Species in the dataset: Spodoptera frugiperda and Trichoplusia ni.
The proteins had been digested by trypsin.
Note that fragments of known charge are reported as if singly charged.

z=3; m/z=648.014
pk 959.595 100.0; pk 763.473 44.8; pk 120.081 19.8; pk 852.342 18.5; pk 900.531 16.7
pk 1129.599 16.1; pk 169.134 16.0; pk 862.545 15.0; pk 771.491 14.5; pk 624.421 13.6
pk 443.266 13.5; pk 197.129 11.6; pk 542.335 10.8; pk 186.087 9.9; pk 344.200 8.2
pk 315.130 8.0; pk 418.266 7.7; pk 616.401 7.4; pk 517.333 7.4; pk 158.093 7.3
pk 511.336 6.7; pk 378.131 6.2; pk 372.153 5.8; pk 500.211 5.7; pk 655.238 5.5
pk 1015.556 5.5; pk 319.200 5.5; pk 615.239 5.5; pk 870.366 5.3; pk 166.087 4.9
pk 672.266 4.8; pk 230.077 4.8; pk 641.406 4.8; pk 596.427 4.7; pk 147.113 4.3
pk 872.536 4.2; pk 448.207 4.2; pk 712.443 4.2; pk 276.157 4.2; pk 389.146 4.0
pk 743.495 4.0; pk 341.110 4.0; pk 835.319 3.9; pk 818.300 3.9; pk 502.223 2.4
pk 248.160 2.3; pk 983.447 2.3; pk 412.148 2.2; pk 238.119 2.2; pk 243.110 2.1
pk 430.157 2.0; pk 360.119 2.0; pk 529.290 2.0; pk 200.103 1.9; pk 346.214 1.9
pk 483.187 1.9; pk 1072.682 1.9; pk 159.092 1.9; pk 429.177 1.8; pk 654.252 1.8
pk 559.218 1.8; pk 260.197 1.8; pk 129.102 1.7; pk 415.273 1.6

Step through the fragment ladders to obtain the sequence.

Taking the precursor at m/z 648.014 with its charge of 3+, we get a neutral mass of 1941.020 Da.

Reading from the C-terminal end, the y series starts at water plus a proton (19.018):
y1 147.113: +128.095 = K
y2 248.160: +101.047 = T
y3 319.200: +71.040 = A
y4 418.266: +99.066 = V
y5 517.333: +99.067 = V
y6 616.401: +99.068 = V
y7 763.473: +147.072 = F
y8 862.545: +99.072 = V
y9 959.595: +97.050 = P
y10 1072.682: +113.087 = L/I
Subtracting the last y ion from MH+: 869.35 = an unread stretch

Stepping through the b ions from the N-terminus, beginning from a proton (1.007):
b2 186.087: +185.080 = a gap that fits A + N, or G + Q (order open)
b3 315.130: +129.043 = E
b4 429.177: +114.047 = N
b5 500.211: +71.034 = A
b6 615.239: +115.028 = D
b7 672.266: +57.027 = G
b9 870.366: +198.100 = a gap that fits P + T (order open)
b10 983.447: +113.081 = L/I

Combined: [185.080 Da]ENADG[198.100 Da]LPVFVVVATK. These steps give only the mass of each gap. Read L as L or I.

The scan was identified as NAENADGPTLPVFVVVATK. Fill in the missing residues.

185.080 = NA (calculated 185.080)
198.100 = PT (calculated 198.100)
Whole peptide: calculated 1941.021 Da, measured 1941.020.

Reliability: 0.99
Peaks accounted for:
mz,ion
120.081,imm. F
129.102,y1-H2O
147.113,y1
158.093,a2
169.134,internal PV-CO
186.087,b2
197.129,internal PV
248.160,y2
315.130,b3
319.200,y3
344.200,internal PVF
346.214,internal VFV
412.148,b4-NH3
418.266,y4
429.177,b4
430.157,internal ENAD
443.266,internal PVFV
483.187,b5-NH3
500.211,b5
517.333,y5
542.335,internal PVFVV
615.239,b6
616.401,y6
641.406,internal PVFVVV
654.252,b7-H2O
655.238,b7-NH3
672.266,b7
763.473,y7
852.342,b9-H2O
862.545,y8
870.366,b9
959.595,y9
983.447,b10
1072.682,y10